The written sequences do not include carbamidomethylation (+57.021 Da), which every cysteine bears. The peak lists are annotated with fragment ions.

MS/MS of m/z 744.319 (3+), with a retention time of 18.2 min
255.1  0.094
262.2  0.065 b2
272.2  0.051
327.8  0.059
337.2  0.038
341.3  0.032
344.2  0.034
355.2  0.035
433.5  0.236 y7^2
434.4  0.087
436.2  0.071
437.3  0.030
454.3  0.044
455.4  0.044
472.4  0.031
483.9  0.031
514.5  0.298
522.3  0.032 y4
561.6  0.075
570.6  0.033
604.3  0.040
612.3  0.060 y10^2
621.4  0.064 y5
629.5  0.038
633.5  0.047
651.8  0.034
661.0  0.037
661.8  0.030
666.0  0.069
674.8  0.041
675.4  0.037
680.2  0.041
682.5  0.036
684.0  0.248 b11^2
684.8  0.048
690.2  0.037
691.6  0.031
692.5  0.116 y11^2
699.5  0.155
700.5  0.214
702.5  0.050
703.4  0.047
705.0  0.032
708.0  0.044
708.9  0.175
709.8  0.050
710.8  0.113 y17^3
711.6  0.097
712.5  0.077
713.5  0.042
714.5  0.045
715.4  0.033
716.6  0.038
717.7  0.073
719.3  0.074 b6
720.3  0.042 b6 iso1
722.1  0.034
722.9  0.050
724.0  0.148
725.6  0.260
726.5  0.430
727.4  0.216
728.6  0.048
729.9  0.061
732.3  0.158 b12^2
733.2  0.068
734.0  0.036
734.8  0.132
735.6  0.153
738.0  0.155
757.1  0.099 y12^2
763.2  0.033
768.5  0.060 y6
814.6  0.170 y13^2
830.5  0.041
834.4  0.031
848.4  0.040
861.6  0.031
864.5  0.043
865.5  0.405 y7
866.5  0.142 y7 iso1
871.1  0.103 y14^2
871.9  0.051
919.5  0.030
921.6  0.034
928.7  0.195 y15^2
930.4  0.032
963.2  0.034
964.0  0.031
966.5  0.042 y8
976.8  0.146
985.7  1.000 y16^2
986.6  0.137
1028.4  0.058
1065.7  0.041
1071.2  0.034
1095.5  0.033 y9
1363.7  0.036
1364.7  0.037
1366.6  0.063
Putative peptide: TCNDIDECKETPFVCSQK, 99%
Mods: only the fixed ones | Monoisotopic mass: 2229.9341 Da | Intensity explained: 38% | Source protein: Low-density lipoprotein receptor-related protein 2 (LRP2, F6ZGI6) | Location: 3155-3172 | Observed mass: 2229.935 Da | Residues whose order the peaks leave open: C15-K18

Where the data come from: Organism(s): Equus caballus. The proteins had been digested by trypsin. The spectra were recorded on Orbitrap Fusion. Expect fragment mass errors of up to 0.5 m/z.